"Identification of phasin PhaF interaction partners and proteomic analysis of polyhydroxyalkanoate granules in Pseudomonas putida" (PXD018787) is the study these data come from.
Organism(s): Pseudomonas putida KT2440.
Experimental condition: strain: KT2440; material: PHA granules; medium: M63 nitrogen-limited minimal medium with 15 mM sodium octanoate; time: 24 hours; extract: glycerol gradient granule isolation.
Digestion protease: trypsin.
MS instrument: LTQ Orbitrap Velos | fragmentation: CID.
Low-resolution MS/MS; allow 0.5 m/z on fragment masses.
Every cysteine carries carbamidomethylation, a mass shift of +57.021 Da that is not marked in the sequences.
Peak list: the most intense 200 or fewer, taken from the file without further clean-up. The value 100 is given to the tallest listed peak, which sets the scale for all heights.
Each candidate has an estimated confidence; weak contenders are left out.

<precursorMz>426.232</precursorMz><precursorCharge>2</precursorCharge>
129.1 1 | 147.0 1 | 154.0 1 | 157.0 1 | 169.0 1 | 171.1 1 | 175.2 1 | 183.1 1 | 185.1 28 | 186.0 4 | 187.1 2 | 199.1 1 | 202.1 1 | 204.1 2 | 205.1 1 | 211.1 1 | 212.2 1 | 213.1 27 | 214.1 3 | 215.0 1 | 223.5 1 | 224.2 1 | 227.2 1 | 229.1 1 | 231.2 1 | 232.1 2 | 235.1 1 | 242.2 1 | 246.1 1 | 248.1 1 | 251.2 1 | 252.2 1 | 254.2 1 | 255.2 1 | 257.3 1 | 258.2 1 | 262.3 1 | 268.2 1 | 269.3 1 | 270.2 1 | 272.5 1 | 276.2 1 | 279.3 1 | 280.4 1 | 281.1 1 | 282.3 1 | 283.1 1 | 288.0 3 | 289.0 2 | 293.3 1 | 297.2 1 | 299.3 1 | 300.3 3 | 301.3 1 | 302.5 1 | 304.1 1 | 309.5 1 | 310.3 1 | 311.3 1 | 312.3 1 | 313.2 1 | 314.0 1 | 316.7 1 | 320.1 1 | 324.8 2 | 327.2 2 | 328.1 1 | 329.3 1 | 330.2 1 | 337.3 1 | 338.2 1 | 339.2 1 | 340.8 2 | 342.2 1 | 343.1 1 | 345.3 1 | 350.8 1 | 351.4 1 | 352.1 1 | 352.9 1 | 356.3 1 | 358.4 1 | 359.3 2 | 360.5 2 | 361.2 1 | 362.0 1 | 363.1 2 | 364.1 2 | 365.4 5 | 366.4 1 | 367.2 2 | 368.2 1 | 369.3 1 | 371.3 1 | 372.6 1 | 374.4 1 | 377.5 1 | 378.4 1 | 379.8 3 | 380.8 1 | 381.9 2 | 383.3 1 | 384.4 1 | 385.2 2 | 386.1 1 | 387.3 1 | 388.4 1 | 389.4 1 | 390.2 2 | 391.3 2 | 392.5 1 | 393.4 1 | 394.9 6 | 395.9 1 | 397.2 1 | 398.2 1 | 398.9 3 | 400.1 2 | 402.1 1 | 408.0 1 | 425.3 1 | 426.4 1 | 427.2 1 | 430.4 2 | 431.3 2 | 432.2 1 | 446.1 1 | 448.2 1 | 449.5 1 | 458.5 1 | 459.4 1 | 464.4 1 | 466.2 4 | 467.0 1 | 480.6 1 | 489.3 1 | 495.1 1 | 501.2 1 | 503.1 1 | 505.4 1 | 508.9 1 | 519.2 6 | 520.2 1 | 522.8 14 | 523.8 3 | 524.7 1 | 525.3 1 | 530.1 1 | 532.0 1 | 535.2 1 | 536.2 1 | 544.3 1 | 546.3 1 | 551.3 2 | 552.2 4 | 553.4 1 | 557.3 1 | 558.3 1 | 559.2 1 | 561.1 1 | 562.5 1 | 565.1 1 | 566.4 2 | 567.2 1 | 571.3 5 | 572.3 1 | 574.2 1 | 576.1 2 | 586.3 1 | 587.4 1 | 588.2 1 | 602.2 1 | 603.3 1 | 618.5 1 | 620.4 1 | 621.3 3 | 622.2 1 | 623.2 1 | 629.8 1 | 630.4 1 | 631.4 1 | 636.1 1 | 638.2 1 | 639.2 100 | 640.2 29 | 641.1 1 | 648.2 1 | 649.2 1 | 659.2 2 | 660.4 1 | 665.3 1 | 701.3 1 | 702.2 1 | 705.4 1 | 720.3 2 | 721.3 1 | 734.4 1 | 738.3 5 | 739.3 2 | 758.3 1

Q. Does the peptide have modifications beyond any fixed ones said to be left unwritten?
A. Modifications to report: none.

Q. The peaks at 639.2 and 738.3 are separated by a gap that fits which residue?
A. The observed gap, 99.1, agrees with the residue mass of valine (V), 99.1.

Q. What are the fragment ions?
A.
m/z 552.2: y5
m/z 639.2: y6 +S
m/z 738.3: y7 +V
m/z 213.1: b2 +IV
m/z 621.3: y6-H2O
m/z 720.3: y7-H2O
m/z 185.1: a2
m/z 553.4: y5 iso1
m/z 622.2: y6-H2O iso1
m/z 640.2: y6 iso1
m/z 721.3: y7-H2O iso1
m/z 739.3: y7 iso1

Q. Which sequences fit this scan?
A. IVSQGYGK
Estimated confidence: near certain

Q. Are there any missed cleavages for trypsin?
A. No, none.

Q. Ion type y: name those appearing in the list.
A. y5, y6 and y7.

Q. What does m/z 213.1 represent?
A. Ion: b2. m/z: 213.1. Corresponds to the first 2 residues (IV), charge 1+.

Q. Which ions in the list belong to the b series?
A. b2.